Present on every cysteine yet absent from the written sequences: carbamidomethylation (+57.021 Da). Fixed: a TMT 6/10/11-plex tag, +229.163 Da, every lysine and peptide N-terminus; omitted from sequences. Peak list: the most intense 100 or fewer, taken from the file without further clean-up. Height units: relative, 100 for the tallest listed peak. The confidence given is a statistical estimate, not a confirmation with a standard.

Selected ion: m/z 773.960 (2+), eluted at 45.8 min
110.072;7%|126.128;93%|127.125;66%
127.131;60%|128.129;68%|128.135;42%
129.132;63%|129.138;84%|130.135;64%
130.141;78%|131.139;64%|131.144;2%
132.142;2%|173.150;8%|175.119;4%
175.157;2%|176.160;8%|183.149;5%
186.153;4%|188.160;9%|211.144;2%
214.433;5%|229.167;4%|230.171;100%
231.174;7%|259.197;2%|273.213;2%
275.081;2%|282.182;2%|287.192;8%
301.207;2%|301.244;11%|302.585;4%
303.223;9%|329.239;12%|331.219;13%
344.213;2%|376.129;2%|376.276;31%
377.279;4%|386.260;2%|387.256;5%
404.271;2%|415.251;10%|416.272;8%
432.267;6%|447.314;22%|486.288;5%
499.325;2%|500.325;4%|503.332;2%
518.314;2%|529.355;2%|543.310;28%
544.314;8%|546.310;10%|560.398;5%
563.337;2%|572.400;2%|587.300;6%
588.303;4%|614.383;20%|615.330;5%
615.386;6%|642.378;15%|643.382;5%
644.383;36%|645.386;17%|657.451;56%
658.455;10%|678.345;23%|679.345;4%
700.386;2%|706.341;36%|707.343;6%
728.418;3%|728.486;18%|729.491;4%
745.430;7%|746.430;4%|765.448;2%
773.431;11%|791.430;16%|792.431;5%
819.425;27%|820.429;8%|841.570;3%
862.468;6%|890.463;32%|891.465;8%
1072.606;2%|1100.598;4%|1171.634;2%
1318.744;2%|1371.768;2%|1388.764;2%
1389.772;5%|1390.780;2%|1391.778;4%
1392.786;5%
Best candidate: TTNCLAPLAK
How sure: firm
Close rivals: none close
Modifications: only the fixed ones
Observed mass: 1545.905 Da
Annotated peaks:
- 126.128: reporter
- 127.125: reporter
- 127.131: reporter
- 128.129: reporter
- 128.135: reporter
- 129.132: reporter
- 129.138: reporter
- 130.135: reporter
- 130.141: reporter
- 131.139: reporter
- 131.144: reporter
- 132.142: reporter iso1
- 230.171: intact tag
- 231.174: intact tag iso1
- 282.182: LAP internal
- 303.223: a1
- 331.219: b1
- 376.129: TNC internal
- 376.276: y1
- 377.279: y1 iso1
- 404.271: a2
- 432.267: b2
- 447.314: y2
- 518.314: a3
- 546.310: b3
- 560.398: y3
- 657.451: y4
- 658.455: y4 iso1
- 678.345: a4
- 679.345: a4 iso1
- 706.341: b4
- 707.343: b4 iso1
- 728.486: y5
- 729.491: y5 iso1
- 765.448: p-NH3²⁺
- 791.430: a5
- 792.431: a5 iso1
- 819.425: b5
- 820.429: b5 iso1
- 841.570: y6
- 862.468: a6
- 890.463: b6
- 891.465: b6 iso1
- 1072.606: a8
- 1100.598: b8
- 1171.634: b9

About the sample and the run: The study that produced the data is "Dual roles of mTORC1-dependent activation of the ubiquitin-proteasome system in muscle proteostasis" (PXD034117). Source species: Mus musculus. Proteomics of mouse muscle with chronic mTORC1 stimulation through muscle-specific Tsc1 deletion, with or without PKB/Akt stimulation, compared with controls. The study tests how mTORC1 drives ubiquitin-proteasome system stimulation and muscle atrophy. Recorded for this sample: material: skeletal muscle. The proteins underwent trypsin digestion. MS used: Q Exactive HF.